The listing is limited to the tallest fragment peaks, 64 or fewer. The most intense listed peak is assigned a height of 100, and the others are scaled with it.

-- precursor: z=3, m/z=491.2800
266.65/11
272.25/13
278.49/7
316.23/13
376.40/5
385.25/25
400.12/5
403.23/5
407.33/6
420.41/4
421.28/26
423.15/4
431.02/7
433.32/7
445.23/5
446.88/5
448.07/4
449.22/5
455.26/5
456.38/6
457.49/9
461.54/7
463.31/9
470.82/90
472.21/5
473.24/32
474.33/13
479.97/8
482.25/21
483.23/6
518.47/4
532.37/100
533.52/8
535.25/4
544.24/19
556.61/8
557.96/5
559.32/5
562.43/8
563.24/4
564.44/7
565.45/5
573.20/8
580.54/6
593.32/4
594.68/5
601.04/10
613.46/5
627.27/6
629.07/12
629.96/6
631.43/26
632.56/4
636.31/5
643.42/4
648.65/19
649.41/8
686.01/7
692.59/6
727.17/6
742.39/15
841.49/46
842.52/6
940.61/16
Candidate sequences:
  TGQLAGVDVVFLPR 0.99
PTMs: none | Elemental formula: C67H110N18O19 | Error: -0.9 ppm | Matched intensity: 61% | Backbone bonds with an ion: 7 of 13 | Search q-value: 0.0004 | Observed mass: 1470.818 Da
Ion assignments: y4 2+ at 266.65, y2 at 272.25, y5 2+ at 316.23, y3 at 385.25, b9 2+ at 421.28, b10 2+ at 470.82, y8 2+ at 473.24, y4 at 532.37, y4 M+1 at 533.52, b11 2+ at 544.24, b12 2+ at 601.04, y5-H2O at 613.46, y5 at 631.43, y5 M+1 at 632.56, y13 2+ at 686.01, b8 at 742.39, b9 at 841.49, b9 M+1 at 842.52, b10 at 940.61

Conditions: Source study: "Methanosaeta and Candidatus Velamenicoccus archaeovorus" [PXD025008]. Sample conditions: run type: fraction series; organism: Methanosaeta and Candidatus Velamenicoccus archaeovorus (enrichment culture); material: cells; medium: methanogenic medium with limonene as carbon source; fraction: gel slice 10. The peptides result from digestion with trypsin. Data were collected with CID fragmentation on LTQ Orbitrap Velos. Fragment m/z values are accurate only to about 0.5.